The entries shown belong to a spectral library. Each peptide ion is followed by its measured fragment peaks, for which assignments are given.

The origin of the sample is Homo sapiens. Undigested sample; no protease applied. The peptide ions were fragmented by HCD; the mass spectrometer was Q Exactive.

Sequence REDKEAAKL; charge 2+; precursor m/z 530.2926
74.061 6
84.045 9 immonium E-H2O
84.081 28 immonium K-NH3
86.097 15 immonium L/I
97.072 4
101.071 9
102.055 8 immonium E
104.071 5
110.072 16
116.071 4
122.082 6
129.102 100
154.050 5
155.118 5
166.053 10
171.077 5
173.092 8
189.087 19
200.140 6
201.087 9
217.082 17
230.151 5
240.136 4
242.151 4
260.197 14 y2
319.199 4
364.197 5
386.212 5
386.707 4
387.187 9
388.191 10
400.701 5 b7 2+
401.183 6 b3
421.710 7
447.666 8
462.258 17
464.199 12
464.748 74 b8 2+
471.263 28
473.205 10
473.759 18
497.749 8
512.785 4
521.238 7
521.306 12
521.795 15
528.258 4
613.343 4
641.341 11
658.314 8 b5
698.365 6
714.390 4
724.381 5
727.384 6
729.354 8 b6
742.383 31
759.419 5
771.413 5
772.396 7 a7
799.339 9
800.391 29 b7
842.411 18
870.485 6
894.333 4
Reliability: 99%

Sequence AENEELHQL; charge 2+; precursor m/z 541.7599
84.045 16 immonium E-H2O
84.081 22
86.097 100 immonium L/I
87.056 8 immonium N
101.071 9 immonium Q
102.055 28 immonium E
104.071 31
110.072 28 immonium H
116.071 9
120.081 13
122.081 16
129.102 34
132.102 30 y1
136.076 15
140.144 5
141.066 6
155.081 12
159.076 12
166.053 18
168.048 10
173.092 54 a2
187.071 15
189.087 12
189.123 7
201.087 39 b2
201.123 12
202.107 15
203.139 5
215.139 5
217.082 12
227.139 21
229.118 6
233.095 5
242.150 6 y2-H2O
243.131 9 y2-NH3
244.092 8
249.123 5
255.133 21
277.117 5
284.185 6
311.108 6
313.089 7
341.243 13
343.197 6
397.219 16 y3
469.227 5
492.253 17
498.342 7
509.209 9
510.305 8 y4
514.310 7
524.301 8
532.292 8
532.806 9
570.339 6
639.346 7 y5
710.324 5
726.427 5
751.338 6
768.383 6 y6
774.350 11
854.487 5
865.385 6
882.431 20 y7
Reliability: 99%

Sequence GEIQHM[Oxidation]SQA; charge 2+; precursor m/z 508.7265
72.082 13
84.045 22 immonium E-H2O
84.081 41
86.097 100 immonium L/I
90.055 8 y1
101.071 24 immonium Q
102.055 12 immonium E
104.071 9
110.072 20 immonium H
122.081 5
124.040 5
129.102 54
141.066 26
159.076 48 a2
173.091 6
187.071 61 b2
187.107 22
200.103 10 y2-H2O
201.087 20 y2-NH3
216.098 5 SQ internal
218.114 6 y2
240.134 12
241.082 5
242.150 6 IQ internal
258.145 7
261.144 5
272.161 6 a3
285.102 6 HM[Oxidation] internal
300.155 9 b3
315.655 6
379.209 6 IQH internal
399.682 9
400.177 5 b7 2+
407.182 10 y7-NH3 2+
408.687 13
412.253 5
442.747 5
444.250 6
444.582 6
459.224 17
465.580 5
487.944 7
499.273 7
499.790 11
500.778 9
526.244 7 IQHM[Oxidation] internal
572.209 7 y5-NH3
589.238 10 y5
630.292 8
636.275 5
666.320 5
682.262 5
683.246 6
699.288 6 y6-H2O
700.271 10 y6-NH3
712.310 7 b6
717.303 5 y6
758.454 8
781.327 6 b7-H2O
799.342 14 b7
813.352 11 y7-NH3
828.444 7
830.374 11 y7
887.490 8
Reliability: 99%

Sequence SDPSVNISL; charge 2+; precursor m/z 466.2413
70.066 18 immonium P
72.082 23 immonium V
74.061 3
84.045 4
84.081 5
86.097 100 immonium L/I
87.056 5 immonium N
89.060 3
97.072 3
102.055 3
104.071 3
115.051 4
120.081 9
122.082 6
123.117 3
129.102 6
131.081 4
132.102 64 y1
136.076 3
143.094 3
157.061 18
166.086 5
167.081 3 PS-H2O internal
173.129 8
175.071 19 a2
185.092 5 PS internal
189.087 8
200.140 9 NI-CO internal
201.124 11 y2-H2O
202.107 3
203.066 25 b2
215.139 4
217.082 11
219.134 49 y2
228.135 10 NI internal
243.132 4
263.105 3
266.150 9 PSV-H2O internal
284.159 5 PSV internal
290.659 4
299.664 6
327.202 3 VNI internal
356.205 4
369.141 5 b4-H2O
381.176 3
398.204 22 PSVN internal
468.209 6 b5-H2O
483.295 6
486.220 4 b5
493.277 4
494.264 3
511.288 20 PSVNI internal
580.313 5
581.298 3
582.254 3 b6-H2O
598.318 7 PSVNIS internal
600.262 12 b6
695.336 3 b7-H2O
699.426 4
704.396 3
713.345 10 b7
716.361 3
729.416 5 y7
798.481 3
Reliability: 99%

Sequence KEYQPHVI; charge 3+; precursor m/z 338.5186
72.081 60 immonium V
73.066 5
74.061 9
84.045 85 immonium E-H2O
84.081 57 immonium K-NH3
86.097 100 immonium L/I
87.045 8
101.071 12 immonium Q
101.108 5 a1
102.055 31 immonium E
103.039 8
104.071 21
110.072 14 immonium H
118.087 7
120.081 9
122.081 19
123.117 7
124.040 5
129.102 66
132.102 19 y1
134.081 11
136.076 59 immonium Y
141.066 18
147.101 12
155.081 9
159.076 23
166.061 8
173.092 24
185.165 7
187.071 11
189.087 8
201.087 9
202.107 5
227.102 5
235.117 41
235.142 17
236.124 6
240.134 23 b2-H2O
248.653 6
258.145 6 b2
265.118 8
277.163 10
308.680 13
326.697 9
332.878 10
334.186 12 PHV internal
358.213 30
359.243 5
365.221 18
368.230 7 y3
383.682 5 b6-NH3 2+
400.271 7
408.230 10
414.756 50
417.223 5
421.208 13 b3
438.235 33
463.749 7
465.282 20 y4
515.293 6
543.363 7
553.321 39
576.314 6 y5-NH3
652.390 10
Reliability: 99%

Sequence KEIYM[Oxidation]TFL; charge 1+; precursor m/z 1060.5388
84.081 17 immonium K-NH3
86.097 28 immonium L/I
104.071 8
120.081 7 immonium F
129.102 11
131.070 8
136.076 8 immonium Y
147.102 31
201.123 7
228.135 7
229.118 14
240.134 7
243.134 10
245.095 22
258.145 14 b2
259.094 8
302.135 10
311.105 6
354.166 9
357.213 10
371.229 12 b3
373.153 15
401.203 12
401.284 7
440.249 16
443.211 6
480.206 17
486.258 10
493.271 8
498.218 21
500.274 13
504.249 100
516.227 20
529.264 6
531.311 8
534.294 13 b4
548.232 7
583.312 16
601.319 14
611.304 25
615.297 13
617.332 22 b5-CH4SO
628.331 10
629.317 27
681.323 9 b5
700.375 7
710.372 15
718.378 8 b6-CH4SO
727.396 10
728.387 20
730.371 7
764.360 8 b6-H2O
782.375 13 b6
856.418 11
857.424 14
865.450 12 b7-CH4SO
911.441 8 b7-H2O
929.441 16 b7
974.507 15
996.539 55 parent-CH4SO
1042.536 12 parent-H2O
1043.569 11
1044.587 7
1063.539 7
Reliability: 99%